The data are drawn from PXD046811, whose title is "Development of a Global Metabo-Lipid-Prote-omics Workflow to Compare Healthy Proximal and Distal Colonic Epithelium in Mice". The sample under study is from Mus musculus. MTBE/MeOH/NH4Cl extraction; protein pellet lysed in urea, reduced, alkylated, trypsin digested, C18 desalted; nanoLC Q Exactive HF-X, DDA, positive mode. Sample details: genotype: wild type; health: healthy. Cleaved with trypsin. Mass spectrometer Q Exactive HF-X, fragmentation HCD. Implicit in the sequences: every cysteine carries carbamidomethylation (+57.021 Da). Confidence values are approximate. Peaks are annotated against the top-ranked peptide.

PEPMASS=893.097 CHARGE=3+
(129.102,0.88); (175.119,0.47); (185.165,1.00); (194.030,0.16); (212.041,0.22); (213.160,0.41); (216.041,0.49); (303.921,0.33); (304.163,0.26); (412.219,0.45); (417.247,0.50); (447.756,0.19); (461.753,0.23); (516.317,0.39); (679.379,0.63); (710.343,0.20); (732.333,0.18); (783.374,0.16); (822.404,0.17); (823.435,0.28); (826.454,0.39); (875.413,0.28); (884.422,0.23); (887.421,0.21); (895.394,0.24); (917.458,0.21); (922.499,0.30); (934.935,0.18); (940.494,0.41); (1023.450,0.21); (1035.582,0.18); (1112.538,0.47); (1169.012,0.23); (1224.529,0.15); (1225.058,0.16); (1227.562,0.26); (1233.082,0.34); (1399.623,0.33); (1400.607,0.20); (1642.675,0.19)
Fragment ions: y1 = 175.119; y2 = 304.163; y3 = 417.247; y4 = 516.317; y5 = 679.379; y6 = 826.454; y7 = 940.494; y9 = 1112.538; y10 = 1227.562; y12 = 1399.623; y14 = 1642.675; y20^2+ = 1169.012; y21^2+ = 1233.082; b2 = 213.160; b7 = 823.435; b7^2+ = 412.219; b8 = 922.499; b8^2+ = 461.753; b9 = 1035.582; b14^2+ = 783.374; a2 = 185.165; parent-NH3^3+ = 887.421
Call: IVKTDEHVIDQGDDGDNFYVIER
P(correct): 99%
Intensity explained: 63%
Backbone bonds with an ion: 15 of 22
Source protein: cAMP-dependent protein kinase type II-alpha regulatory subunit (Prkar2a, P12367)
Protein positions: 156-178
Residues the ladder does not order: I1-V2, T4-H7, D10-Q11, G12-D13, G15-D16